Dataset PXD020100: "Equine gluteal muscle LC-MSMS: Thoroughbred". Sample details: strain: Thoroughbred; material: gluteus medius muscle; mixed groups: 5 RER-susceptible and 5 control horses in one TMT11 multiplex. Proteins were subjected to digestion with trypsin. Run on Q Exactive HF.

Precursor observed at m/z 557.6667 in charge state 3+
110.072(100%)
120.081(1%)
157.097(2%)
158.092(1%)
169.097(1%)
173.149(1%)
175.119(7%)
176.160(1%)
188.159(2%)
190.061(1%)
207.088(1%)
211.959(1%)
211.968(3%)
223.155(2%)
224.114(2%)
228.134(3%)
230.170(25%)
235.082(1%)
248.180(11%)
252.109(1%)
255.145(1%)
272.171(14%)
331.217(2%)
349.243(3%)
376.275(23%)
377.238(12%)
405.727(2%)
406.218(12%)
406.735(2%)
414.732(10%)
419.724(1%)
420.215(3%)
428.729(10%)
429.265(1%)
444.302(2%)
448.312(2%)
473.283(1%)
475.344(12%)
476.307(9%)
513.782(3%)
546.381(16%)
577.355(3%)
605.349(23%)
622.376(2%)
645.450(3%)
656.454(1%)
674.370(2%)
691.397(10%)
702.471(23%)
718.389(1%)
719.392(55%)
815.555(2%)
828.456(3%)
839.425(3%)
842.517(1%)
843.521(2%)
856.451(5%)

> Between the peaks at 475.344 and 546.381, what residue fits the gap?
The peaks are 71.037 apart, matching alanine (A) with residue mass 71.037.

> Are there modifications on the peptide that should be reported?
Yes, this peptide carries a TMT 6/10/11-plex tag on the N-terminus and a TMT 6/10/11-plex tag on K11.

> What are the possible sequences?
[TMT6plex]-FVENHIGVAVK[TMT6plex]
P(correct): 99%

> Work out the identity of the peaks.
110.072 -> immonium H | 719.392 -> b4 | 230.170 -> whole tag | 702.471 -> y5 | 376.275 -> y1 | 605.349 -> b3 | 546.381 -> y3 | 475.344 -> y2 | 377.238 -> b1 | 428.729 -> b5^2 | 691.397 -> a4 | 476.307 -> b2 | 856.451 -> b5 | 839.425 -> b5-NH3 | 828.456 -> a5 | 577.355 -> a3 | 513.782 -> b7^2 | 645.450 -> y4 | 228.134 -> GVA internal | 420.215 -> b5-NH3^2 | 349.243 -> a1 | 815.555 -> y6 | 448.312 -> a2 | 157.097 -> GV internal | 224.114 -> NH-CO internal | 252.109 -> NH internal | 120.081 -> immonium F | 419.724 -> b5-H2O^2